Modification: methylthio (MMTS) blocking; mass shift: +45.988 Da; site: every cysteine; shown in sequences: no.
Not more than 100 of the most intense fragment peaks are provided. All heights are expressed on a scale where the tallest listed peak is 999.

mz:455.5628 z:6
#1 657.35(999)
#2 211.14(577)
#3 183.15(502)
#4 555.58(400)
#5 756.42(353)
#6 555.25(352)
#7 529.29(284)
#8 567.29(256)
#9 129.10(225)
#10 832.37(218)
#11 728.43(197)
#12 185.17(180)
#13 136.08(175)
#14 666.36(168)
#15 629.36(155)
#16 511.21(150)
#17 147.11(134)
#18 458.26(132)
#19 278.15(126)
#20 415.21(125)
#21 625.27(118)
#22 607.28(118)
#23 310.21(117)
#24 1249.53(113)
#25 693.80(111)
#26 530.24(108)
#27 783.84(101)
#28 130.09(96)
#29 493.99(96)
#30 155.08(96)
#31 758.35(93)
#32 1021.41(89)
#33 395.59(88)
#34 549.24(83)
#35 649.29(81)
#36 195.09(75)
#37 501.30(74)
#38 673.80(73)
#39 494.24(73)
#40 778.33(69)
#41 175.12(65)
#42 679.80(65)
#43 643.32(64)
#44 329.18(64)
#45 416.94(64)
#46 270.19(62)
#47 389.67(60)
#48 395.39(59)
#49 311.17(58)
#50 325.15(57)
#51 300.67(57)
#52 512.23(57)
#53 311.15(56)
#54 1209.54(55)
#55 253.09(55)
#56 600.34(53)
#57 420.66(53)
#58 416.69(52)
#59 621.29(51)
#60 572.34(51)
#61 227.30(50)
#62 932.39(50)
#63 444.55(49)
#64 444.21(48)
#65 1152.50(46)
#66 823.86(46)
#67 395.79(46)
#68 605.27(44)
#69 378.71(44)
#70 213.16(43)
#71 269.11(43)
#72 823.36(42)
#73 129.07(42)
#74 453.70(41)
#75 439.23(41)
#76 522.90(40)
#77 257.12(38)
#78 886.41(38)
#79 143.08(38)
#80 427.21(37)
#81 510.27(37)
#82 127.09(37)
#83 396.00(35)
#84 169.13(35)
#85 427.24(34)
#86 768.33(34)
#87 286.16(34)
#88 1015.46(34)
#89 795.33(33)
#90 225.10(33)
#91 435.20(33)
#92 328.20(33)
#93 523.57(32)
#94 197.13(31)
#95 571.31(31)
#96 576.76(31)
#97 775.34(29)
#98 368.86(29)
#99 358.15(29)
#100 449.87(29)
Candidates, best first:
- RIMGAAGVPLVPGYHGHEQDIDHMK - high
Monoisotopic mass: 2727.3374 Da; Precursor mass error: -1.5 ppm; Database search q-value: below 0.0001
Marked peaks: 127.09 b(2)-17^2, 129.07 internal-GA, 129.10 y(1)-18, 130.09 y(1)-17, 136.08 immonium Y, 143.08 internal-AA, 147.11 y(1), 155.08 internal-PG, 169.13 internal-VP-28, 183.15 internal-PL-28, 185.17 internal-LV-28, 195.09 internal-HG, 197.13 internal-VP, 211.14 internal-PL, 213.16 internal-LV, 225.10 internal-DH-28, 253.09 internal-DH, 257.12 internal-GAAG, 269.11 internal-HM, 270.19 b(2), 278.15 y(2), 300.67 b(6)^2, 310.21 internal-VPL, 329.18 b(7)^2, 358.15 internal-GYH, 378.71 b(8)^2, 415.21 y(3), 427.24 b(9)^2, 435.20 y(7)-17^2, 458.26 b(4), 501.30 a(5), 512.23 y(4)-18, 522.90 y(13)^3, 529.29 b(5), 530.24 y(4), 555.25 y(14)^3, 555.58 y(14)^3 13C, 576.76 y(9)^2, 605.27 y(10)^2, 629.36 a(7), 643.32 y(5), 649.29 internal-PGYHGH, 657.35 b(7), 673.80 y(11)^2, 728.43 a(8), 756.42 b(8), 758.35 y(6), 783.84 y(13)^2, 823.36 y(14)-18^2, 823.86 y(14)-17^2, 832.37 y(14)^2, 886.41 y(7), 1015.46 y(8), 1209.54 y(10)

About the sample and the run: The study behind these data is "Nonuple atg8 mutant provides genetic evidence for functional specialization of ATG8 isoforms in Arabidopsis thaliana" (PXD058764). Derived from Arabidopsis thaliana. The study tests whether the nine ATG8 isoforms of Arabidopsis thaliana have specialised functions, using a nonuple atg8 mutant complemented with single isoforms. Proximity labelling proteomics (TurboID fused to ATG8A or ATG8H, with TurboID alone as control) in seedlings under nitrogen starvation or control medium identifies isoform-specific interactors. Experimental condition: strain: Col-0; material: seedlings, 7-day-old; extract: streptavidin pull-down of biotinylated proteins, on-bead trypsin digest. The proteins had been digested by trypsin. MS2 spectra: HCD, acquired on Orbitrap Exploris 480.